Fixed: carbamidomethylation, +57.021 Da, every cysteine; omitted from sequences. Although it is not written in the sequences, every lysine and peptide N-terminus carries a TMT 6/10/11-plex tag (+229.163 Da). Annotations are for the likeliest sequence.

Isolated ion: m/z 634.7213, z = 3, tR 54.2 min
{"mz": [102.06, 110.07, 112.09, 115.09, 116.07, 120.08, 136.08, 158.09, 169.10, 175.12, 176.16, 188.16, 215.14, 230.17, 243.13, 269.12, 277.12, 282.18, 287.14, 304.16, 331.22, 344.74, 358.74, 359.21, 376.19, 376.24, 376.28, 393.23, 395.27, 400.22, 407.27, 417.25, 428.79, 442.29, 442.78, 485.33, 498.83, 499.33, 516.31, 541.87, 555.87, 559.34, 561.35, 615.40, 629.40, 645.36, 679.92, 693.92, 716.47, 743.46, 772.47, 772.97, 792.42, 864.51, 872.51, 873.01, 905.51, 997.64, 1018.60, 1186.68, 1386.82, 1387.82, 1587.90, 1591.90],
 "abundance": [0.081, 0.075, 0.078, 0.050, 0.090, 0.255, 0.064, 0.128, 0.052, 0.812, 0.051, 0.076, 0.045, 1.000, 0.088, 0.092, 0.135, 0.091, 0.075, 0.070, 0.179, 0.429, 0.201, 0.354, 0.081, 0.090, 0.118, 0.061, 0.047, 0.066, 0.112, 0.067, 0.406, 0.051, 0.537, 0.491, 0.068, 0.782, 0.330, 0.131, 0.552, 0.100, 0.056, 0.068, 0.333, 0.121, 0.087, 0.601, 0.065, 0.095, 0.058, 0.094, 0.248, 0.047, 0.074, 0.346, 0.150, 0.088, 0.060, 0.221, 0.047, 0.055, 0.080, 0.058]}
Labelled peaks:
y1: 175.12
y2: 304.16
y3: 417.25
y4: 516.31
y5: 645.36
y6: 792.42
y7: 905.51
y8: 1018.60
y10: 1186.68
y11 2+: 772.47
b1: 359.21
b2: 716.47
b2 2+: 358.74
b3 2+: 407.27
b4 2+: 442.78
b5: 997.64
b5 2+: 499.33
b6 2+: 555.87
b7 2+: 629.40
b8 2+: 693.92
b9 2+: 743.46
y1-NH3: 158.09
y2-NH3: 287.14
y3-NH3: 400.22
a1: 331.22
internal-PA: 169.10
internal-LE-CO: 215.14
internal-LE: 243.13
internal-FE: 277.12
internal-PAL: 282.18
internal-FEV: 376.19
internal-PALI: 395.27
imm(E): 102.06
imm(R-NH3): 112.09
imm(F): 120.08
whole tag: 230.17
y11 2+ M+1: 772.97
Peptide: EKPALIFEVLER [very strong, 99%]
Molecular formula: C83[13C]8H150N18[15N]2O23
Monoisotopic mass: 1901.1392 Da
Intensity explained: 71%
Bond coverage: 11 of 11
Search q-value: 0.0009
Protein: RNA polymerase II-associated protein 3 (Rpap3, Q9D706)
Species: Mus musculus

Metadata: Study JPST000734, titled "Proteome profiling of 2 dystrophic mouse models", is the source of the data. The specimen is from Mus musculus. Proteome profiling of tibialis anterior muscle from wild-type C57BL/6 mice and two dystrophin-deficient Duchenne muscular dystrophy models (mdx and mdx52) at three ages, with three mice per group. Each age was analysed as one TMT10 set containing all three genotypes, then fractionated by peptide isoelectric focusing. Recorded for this sample: strain: C57BL/6 background; material: tibialis anterior muscle; health: mixed: healthy and Duchenne muscular dystrophy models; multiplexed genotypes: wild type, mdx, mdx52 (3 mice each); fraction: IEF fraction 68. The proteins underwent trypsin digestion. Mass spectrometer: Q Exactive. Fragmentation method: HCD.